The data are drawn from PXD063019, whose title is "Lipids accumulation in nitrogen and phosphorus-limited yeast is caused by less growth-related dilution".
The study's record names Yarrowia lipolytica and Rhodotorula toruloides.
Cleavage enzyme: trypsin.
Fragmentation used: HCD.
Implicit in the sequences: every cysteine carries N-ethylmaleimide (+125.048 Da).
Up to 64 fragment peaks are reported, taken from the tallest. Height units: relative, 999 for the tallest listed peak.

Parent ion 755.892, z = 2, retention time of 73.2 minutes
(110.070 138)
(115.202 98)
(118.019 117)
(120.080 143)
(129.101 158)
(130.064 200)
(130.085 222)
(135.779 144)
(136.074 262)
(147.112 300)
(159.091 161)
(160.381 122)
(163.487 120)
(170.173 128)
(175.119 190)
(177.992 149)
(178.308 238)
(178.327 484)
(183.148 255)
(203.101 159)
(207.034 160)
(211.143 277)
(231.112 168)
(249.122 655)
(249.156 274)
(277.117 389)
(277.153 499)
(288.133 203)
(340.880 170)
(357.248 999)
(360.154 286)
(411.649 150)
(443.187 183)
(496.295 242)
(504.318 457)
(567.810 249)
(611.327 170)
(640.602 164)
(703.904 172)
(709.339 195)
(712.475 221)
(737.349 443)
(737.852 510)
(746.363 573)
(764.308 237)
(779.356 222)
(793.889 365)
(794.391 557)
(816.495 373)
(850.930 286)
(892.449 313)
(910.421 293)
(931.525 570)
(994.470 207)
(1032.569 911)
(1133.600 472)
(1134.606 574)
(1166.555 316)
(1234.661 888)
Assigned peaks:
147.112 → y1
357.248 → y3
504.318 → y4
816.495 → y7
931.525 → y8
1032.569 → y9
1234.661 → y11
277.117 → b2
129.101 → y1-H2O
130.085 → y1-NH3
360.154 → b3-H2O
249.122 → a2
120.080 → imm. F
Best match: EFTTTDAQLFPIK
P(correct): 99%
Next best: none close
Mods: none
Formula: C70H107N15O22
Measured neutral mass: 1509.769 Da